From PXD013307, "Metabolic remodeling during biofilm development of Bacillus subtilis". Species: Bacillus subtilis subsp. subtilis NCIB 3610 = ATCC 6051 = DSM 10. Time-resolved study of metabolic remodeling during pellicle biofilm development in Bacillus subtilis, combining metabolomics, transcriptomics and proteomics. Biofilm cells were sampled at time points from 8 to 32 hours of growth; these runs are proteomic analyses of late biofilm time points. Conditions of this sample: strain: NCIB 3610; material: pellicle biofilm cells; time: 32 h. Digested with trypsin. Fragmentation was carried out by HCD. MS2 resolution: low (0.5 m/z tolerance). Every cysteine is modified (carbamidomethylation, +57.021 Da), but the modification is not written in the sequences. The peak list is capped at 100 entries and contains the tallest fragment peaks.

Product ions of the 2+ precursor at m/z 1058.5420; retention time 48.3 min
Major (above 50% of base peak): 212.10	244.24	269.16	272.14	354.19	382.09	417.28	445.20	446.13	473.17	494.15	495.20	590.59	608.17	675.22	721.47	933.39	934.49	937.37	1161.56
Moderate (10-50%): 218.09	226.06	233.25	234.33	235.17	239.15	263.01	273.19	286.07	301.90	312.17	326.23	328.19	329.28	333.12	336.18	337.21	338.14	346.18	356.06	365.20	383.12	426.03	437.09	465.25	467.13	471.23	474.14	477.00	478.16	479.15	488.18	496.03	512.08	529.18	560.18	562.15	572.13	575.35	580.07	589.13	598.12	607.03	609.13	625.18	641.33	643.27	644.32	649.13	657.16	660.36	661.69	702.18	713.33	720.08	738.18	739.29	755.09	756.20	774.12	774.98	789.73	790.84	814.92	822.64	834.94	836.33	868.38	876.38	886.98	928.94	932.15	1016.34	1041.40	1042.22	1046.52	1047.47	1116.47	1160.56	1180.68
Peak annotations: b5-NH3 (495.20), y10 (933.39), b5-H2O (494.15), y4 (417.28), b2 (244.24), y7 (660.36), b5-NH3+i (496.03), b6 (625.18), y5 (488.18), y6 (589.13), b5 (512.08), y11 (1046.52), y2 (218.09), y12 (1160.56), y3-H2O (328.19), y3 (346.18), y9 (876.38), b4-H2O (437.09), y7-NH3 (643.27), b2-H2O (226.06), y5-NH3 (471.23), b8-NH3 (868.38)
Call: ENPNGLIFANLGSEATAAQAK
P(correct): 99%
Mods: none; Molecular formula: C91H146N26O32; Monoisotopic mass: 2115.0596 Da; Precursor error: +4.6 ppm; Matched intensity: 26%; Backbone bonds with an ion: 13 of 20; From protein: Isopentenyl-diphosphate delta-isomerase (fni, P50740); Organism: Bacillus subtilis